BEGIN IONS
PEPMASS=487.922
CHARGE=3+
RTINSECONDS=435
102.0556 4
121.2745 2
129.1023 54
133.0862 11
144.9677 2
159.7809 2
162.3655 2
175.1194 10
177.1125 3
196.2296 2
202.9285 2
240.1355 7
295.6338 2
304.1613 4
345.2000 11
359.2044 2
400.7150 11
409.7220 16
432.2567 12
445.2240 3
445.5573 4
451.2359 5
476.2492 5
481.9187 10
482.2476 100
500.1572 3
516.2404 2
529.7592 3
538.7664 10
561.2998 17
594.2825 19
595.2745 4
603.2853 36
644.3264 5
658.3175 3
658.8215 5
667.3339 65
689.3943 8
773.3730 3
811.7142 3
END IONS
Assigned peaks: 175.1194 is y1; 304.1613 is y2; 432.2567 is y3; 561.2998 is y4; 689.3943 is y5; 345.2000 is y5 2+; 409.7220 is y6 2+; 538.7664 is y8 2+; 603.2853 is y9 2+; 667.3339 is y10 2+; 445.2240 is y10 3+; 129.1023 is b2 2+; 644.3264 is b5; 773.3730 is b6; 451.2359 is b7 2+; 400.7150 is y6-H2O 2+; 529.7592 is y8-H2O 2+; 594.2825 is y9-H2O 2+; 658.8215 is y10-NH3 2+; 481.9187 is prec-H2O 3+; 482.2476 is prec-NH3 3+; 102.0556 is immonium E; 445.5573 is y10 3+ 13C
Proposed sequence: KKEEEEKEKER, 99%
PTMs: none | Calculated monoisotopic mass: 1460.7471 Da | Taxon: Homo sapiens | Neutral mass: 1460.744 Da

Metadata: This one is from Homo sapiens. Experimental condition: strain: HEK293T; medium: DMEM with 10% fetal calf serum and 2 mM glutamine; method: Q Exactive, HCD, label-free. Protein cleavage by trypsin. Ion dissociation was performed by HCD.